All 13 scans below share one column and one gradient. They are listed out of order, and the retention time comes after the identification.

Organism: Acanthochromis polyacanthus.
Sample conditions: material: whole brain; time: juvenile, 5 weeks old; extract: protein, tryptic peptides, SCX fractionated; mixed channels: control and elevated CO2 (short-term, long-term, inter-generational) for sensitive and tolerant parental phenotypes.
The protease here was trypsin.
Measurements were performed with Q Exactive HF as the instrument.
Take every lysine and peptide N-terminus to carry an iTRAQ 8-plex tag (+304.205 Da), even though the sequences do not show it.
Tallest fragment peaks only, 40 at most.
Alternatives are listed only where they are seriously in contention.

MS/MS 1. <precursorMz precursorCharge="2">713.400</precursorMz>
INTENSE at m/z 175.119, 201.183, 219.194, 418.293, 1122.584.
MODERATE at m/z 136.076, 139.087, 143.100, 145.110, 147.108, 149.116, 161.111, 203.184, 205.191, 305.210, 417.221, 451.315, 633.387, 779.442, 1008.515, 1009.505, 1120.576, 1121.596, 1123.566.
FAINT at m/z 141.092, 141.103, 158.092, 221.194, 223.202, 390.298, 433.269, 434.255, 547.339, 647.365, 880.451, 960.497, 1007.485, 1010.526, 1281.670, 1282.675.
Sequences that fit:
1) LNDSYLLQR (confidence 99%)
What each peak is: immonium Y (136.076) | y1-NH3 (158.092) | y1 (175.119) | intact tag (305.210) | a1 (390.298) | b1 (418.293) | b3 (647.365) | y6 (779.442) | b5-NH3 (880.451) | y8 (1008.515) | b6 (1010.526)
Elution time: 24.8 minutes

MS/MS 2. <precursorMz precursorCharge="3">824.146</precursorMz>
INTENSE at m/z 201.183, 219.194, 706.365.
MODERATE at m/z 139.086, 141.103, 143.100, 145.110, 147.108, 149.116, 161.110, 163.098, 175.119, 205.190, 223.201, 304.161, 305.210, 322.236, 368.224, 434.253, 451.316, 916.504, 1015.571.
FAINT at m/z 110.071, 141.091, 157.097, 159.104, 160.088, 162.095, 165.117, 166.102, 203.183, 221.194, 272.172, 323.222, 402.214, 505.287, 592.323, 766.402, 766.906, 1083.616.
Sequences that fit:
1) EASNPLVVQEESKK (confidence 99%)
What each peak is: intact tag (305.210) | b1 (434.253) | y1 (451.316) | b2 (505.287) | b3 (592.323) | b4 (706.365) | b6 (916.504) | b7 (1015.571)
Elution time: 18.2 minutes

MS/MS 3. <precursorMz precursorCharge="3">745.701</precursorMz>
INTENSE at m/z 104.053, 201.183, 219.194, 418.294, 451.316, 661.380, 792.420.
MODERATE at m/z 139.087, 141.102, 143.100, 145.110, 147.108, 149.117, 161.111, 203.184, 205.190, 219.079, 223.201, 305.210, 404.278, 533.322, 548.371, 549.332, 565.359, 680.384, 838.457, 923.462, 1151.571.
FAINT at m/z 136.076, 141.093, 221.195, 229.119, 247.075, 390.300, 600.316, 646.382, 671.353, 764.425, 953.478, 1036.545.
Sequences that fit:
1) IDQMMIDMDGTDNK (confidence 99%)
What each peak is: immonium M (104.053) | int. DM-CO (219.079) | int. ID (229.119) | int. DM (247.075) | intact tag (305.210) | a1 (390.300) | b1 (418.294) | y1 (451.316) | b2 (533.322) | y2 (565.359) | b3 (661.380) | y3 (680.384) | a4 (764.425) | b4 (792.420) | y5 (838.457) | b5 (923.462) | y6 (953.478) | b6 (1036.545) | b7 (1151.571)
Elution time: 31.5 minutes

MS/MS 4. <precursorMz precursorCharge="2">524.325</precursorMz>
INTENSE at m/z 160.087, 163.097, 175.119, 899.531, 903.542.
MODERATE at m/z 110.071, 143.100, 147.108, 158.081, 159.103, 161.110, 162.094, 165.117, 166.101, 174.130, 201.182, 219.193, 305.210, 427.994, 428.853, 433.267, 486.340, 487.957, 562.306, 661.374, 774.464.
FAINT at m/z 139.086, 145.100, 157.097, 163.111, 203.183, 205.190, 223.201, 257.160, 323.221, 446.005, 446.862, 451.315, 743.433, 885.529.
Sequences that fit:
1) AGEVLVR (confidence 99%)
What each peak is: y1 (175.119) | y2-NH3 (257.160) | intact tag (305.210) | b2 (433.267) | y4 (486.340) | b3 (562.306) | b4 (661.374) | b5 (774.464)
Elution time: 14.5 minutes

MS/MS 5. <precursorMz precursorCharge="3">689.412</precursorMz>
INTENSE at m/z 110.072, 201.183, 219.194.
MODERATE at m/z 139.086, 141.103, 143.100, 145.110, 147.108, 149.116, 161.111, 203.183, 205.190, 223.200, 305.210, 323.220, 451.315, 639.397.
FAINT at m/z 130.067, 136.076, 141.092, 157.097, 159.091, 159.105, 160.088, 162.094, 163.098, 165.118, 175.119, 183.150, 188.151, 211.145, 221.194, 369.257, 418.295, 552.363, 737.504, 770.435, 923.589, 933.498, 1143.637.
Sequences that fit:
1) KWPLYMSTK (confidence 99%)
What each peak is: immonium Y (136.076) | immonium W (159.091) | intact tag (305.210) | b1++ (369.257) | y1 (451.315) | y2 (552.363) | y3 (639.397) | b1 (737.504) | y4 (770.435) | b2 (923.589) | y5 (933.498) | y7 (1143.637)
Elution time: 23.1 minutes

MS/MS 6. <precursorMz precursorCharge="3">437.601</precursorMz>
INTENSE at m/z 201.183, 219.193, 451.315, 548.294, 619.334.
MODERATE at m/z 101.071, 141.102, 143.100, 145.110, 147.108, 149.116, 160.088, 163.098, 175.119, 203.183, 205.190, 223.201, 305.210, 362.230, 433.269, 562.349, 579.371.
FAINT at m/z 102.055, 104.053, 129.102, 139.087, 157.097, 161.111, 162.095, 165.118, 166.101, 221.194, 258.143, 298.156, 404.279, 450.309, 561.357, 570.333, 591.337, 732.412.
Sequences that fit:
1) GADAIQK (confidence 99%)
What each peak is: immonium Q (101.071) | intact tag (305.210) | b1 (362.230) | b2 (433.269) | y1 (451.315) | b3 (548.294) | y2-NH3 (562.349) | y2 (579.371) | a4 (591.337) | b4 (619.334) | b5 (732.412)
Elution time: 12.8 minutes

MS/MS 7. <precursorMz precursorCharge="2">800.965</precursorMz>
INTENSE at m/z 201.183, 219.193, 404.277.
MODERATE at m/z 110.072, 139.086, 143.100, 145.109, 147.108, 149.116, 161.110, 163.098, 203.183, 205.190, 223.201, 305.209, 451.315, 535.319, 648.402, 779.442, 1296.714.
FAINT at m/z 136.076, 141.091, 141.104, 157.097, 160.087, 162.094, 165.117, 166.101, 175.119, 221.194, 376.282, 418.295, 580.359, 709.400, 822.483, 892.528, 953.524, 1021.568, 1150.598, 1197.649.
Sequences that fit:
1) VMIMLEEK (confidence 99%)
What each peak is: intact tag (305.209) | a1 (376.282) | b1 (404.277) | y1 (451.315) | b2 (535.319) | y2 (580.359) | b3 (648.402) | y3 (709.400) | b4 (779.442) | y4 (822.483) | b5 (892.528) | y5 (953.524) | b6 (1021.568) | y7 (1197.649)
Elution time: 31.9 minutes

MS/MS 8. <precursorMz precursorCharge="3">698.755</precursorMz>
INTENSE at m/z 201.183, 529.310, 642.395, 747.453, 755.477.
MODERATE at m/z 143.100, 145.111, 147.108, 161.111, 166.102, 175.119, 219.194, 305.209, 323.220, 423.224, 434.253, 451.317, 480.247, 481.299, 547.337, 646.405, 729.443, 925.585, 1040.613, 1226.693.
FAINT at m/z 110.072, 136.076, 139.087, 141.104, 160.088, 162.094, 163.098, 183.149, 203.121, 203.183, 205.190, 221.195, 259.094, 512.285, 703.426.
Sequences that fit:
1) ELVTPPLDGLILPGVTR (confidence 99%)
What each peak is: y1 (175.119) | int. PPLD (423.224) | b1 (434.253) | int. PPLDG (480.247) | y5-NH3 (512.285) | y5 (529.310) | b2 (547.337) | y6 (642.395) | b3 (646.405) | b4-H2O (729.443) | b4 (747.453) | y7 (755.477) | y9 (925.585) | y10 (1040.613) | b9 (1226.693)
Elution time: 40.4 minutes

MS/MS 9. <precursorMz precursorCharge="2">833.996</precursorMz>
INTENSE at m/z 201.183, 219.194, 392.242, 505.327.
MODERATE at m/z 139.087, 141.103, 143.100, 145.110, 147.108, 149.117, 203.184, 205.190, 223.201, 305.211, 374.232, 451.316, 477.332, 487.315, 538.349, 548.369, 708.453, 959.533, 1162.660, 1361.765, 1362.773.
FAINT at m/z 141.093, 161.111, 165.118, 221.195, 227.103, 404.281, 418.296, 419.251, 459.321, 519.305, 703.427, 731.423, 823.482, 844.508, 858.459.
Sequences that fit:
1) SLPEIDGLSK (confidence 99%)
What each peak is: intact tag (305.211) | b1 (392.242) | y1 (451.316) | a2 (477.332) | b2-H2O (487.315) | b2 (505.327) | y2 (538.349) | a4 (703.427) | y4 (708.453) | b4 (731.423) | y5 (823.482) | b5 (844.508) | b6 (959.533) | y8 (1162.660)
Elution time: 26.1 minutes

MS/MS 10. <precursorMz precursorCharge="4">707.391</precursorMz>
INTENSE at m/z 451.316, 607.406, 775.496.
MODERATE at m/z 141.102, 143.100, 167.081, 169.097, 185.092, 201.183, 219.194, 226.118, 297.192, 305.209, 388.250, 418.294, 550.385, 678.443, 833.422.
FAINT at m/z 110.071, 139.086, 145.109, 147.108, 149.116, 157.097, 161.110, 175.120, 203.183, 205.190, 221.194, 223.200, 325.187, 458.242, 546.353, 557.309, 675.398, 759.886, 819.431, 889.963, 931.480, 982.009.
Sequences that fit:
1) LQESEADRVEGFITTAPAGVK (confidence 99%)
What each peak is: int. AP-CO (141.102) | int. GV (157.097) | int. AP (169.097) | int. PAG (226.118) | int. PAGV (325.187) | y5++ (388.250) | b1 (418.294) | y1 (451.316) | b2 (546.353) | y2 (550.385) | y3 (607.406) | b3 (675.398) | y4 (678.443) | b11++ (759.886) | y5 (775.496) | b12++ (833.422) | b13++ (889.963) | b14-H2O++ (931.480) | b15-H2O++ (982.009)
Elution time: 29.3 minutes

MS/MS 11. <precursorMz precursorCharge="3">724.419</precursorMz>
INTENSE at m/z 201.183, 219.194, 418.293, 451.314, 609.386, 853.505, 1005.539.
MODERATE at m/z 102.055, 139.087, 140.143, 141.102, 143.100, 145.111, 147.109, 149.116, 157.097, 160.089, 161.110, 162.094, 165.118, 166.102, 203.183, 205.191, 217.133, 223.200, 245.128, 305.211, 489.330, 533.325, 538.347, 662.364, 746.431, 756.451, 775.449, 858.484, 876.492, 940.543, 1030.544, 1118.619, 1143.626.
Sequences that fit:
1) IDELTELLSPFASK (confidence 99%)
What each peak is: immonium E (102.055) | int. PF-CO (217.133) | int. PF (245.128) | intact tag (305.211) | b1 (418.293) | y1 (451.314) | b2 (533.325) | y2 (538.347) | y3 (609.386) | b3 (662.364) | y11-H2O++ (746.431) | y4 (756.451) | b4 (775.449) | y5 (853.505) | b5-H2O (858.484) | b5 (876.492) | y6 (940.543) | b6 (1005.539) | b7 (1118.619)
Elution time: 45.6 minutes

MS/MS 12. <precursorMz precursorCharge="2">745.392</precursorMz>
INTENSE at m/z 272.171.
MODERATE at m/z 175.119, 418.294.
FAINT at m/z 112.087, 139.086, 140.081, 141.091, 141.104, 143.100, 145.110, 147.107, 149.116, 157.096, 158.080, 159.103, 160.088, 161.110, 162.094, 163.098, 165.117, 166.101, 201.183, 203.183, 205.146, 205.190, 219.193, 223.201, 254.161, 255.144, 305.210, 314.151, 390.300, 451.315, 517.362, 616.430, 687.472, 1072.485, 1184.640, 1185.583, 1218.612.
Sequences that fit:
1) IVVAGDDEDPR (confidence 99%)
What each peak is: immonium R-NH3 (112.087) | y1 (175.119) | y2-H2O (254.161) | y2-NH3 (255.144) | y2 (272.171) | intact tag (305.210) | a1 (390.300) | b1 (418.294) | b2 (517.362) | b3 (616.430) | b4 (687.472) | y10 (1072.485) | b9 (1218.612)
Elution time: 19.1 minutes

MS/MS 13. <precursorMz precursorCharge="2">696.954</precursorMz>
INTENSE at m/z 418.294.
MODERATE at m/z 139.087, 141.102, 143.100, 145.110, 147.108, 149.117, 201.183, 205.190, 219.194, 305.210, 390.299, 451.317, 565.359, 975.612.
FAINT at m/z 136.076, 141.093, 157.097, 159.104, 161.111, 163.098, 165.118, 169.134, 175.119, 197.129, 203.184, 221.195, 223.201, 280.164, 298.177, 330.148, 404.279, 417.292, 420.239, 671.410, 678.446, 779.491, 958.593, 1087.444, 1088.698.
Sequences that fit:
1) LPVTINK (confidence 98%)
What each peak is: int. PVT-H2O (280.164) | int. PVT (298.177) | intact tag (305.210) | a1 (390.299) | b1 (418.294) | y1 (451.317) | y2 (565.359) | y3 (678.446) | y4 (779.491) | y6-NH3 (958.593) | y6 (975.612)
Elution time: 23.1 minutes